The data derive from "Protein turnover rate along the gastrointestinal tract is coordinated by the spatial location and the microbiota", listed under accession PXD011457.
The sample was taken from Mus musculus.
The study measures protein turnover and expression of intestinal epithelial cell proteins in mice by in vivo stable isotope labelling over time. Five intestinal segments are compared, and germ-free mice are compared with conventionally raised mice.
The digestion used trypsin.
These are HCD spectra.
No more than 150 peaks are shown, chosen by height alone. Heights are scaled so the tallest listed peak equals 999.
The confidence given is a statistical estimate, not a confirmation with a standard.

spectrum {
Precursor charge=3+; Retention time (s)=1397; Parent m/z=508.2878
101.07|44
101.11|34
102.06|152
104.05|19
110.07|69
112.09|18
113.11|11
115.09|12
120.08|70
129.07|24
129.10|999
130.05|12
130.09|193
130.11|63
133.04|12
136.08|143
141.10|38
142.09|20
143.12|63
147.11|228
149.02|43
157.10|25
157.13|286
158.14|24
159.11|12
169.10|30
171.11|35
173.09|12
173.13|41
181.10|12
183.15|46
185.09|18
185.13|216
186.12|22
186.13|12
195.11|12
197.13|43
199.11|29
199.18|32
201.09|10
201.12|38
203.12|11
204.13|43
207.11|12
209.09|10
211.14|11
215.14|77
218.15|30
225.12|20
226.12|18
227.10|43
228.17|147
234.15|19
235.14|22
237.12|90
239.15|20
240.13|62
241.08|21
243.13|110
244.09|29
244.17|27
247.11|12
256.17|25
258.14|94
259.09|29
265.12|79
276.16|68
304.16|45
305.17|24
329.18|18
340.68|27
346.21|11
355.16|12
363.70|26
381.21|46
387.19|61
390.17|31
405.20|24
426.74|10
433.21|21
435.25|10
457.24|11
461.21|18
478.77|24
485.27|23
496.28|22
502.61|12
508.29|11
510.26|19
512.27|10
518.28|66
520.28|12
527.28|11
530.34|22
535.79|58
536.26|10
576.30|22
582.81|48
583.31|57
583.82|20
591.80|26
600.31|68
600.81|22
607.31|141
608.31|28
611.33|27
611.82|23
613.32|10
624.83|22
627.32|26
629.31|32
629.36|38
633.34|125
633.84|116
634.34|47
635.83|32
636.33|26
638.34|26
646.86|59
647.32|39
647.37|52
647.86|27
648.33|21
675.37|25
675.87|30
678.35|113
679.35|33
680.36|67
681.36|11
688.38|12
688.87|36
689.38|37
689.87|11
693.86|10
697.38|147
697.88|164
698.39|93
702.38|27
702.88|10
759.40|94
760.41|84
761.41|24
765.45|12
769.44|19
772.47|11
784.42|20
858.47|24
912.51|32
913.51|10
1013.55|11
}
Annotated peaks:
147.11: y1 +K
629.36: y5
512.27: b4
305.17: b5^2+ +P
680.36: b6 +A
340.68: b6^2+
496.28: b9^2+ +LTP
688.87: b12^2+ +EQK
129.10: y1-H2O
130.09: y1-NH3
258.14: y4-NH3^2+
502.61: precursor-NH3^3+
508.29: precursor^3+
101.07: immonium Q
101.11: immonium K
102.06: immonium E
110.07: immonium H
112.09: immonium R-NH3
120.08: immonium F
130.11: y1-H2O isotope
681.36: b6 isotope
689.38: b12^2+ isotope
689.87: b12^2+ 2nd isotope
Peptide call: AHRFPALTPEQKK (confidence 0.90)
Chemical formula: C69H111N21O18
Error: -0.0 ppm
Explained intensity: 31%
Protein: Fructose-bisphosphate aldolase B (Aldob, Q91Y97)
Protein positions: 2-14
Taxon: Mus musculus
Measured neutral mass: 1521.842 Da
Residues whose order the peaks leave open: A1-F4, L7-T8, E10-K12